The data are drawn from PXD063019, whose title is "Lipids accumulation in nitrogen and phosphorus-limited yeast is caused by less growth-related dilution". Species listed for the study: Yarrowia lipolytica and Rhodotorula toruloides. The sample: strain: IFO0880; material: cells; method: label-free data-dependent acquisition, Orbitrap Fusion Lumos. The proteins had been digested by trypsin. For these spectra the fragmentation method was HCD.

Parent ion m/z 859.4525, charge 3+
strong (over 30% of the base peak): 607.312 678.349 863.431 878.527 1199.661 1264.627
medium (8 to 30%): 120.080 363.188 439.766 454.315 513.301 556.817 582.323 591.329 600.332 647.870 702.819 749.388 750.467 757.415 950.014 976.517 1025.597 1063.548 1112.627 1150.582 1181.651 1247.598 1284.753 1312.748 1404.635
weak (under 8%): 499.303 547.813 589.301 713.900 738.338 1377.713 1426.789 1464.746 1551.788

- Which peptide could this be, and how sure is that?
  LALRPAQQFSSINSSLNAAPFSEK (almost certain)

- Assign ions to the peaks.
  363.188 y3; 607.312 y5; 678.349 y6; 749.388 y7; 863.431 y8; 976.517 y9; 1063.548 y10; 1150.582 y11; 1264.627 y12; 1377.713 y13; 1464.746 y14; 1551.788 y15; 454.315 b4; 750.467 b7; 878.527 b8; 439.766 b8^2; 1025.597 b9; 513.301 b9^2; 1112.627 b10; 556.817 b10^2; 1199.661 b11; 600.332 b11^2; 1312.748 b12; 1426.789 b13; 713.900 b13^2; 757.415 b14^2; 950.014 b18^2; 589.301 y5-18; 1247.598 y12-17; 547.813 b10-18^2; 1181.651 b11-18; 591.329 b11-18^2; 647.870 b12-18^2; 1284.753 a12; 120.080 Imm-F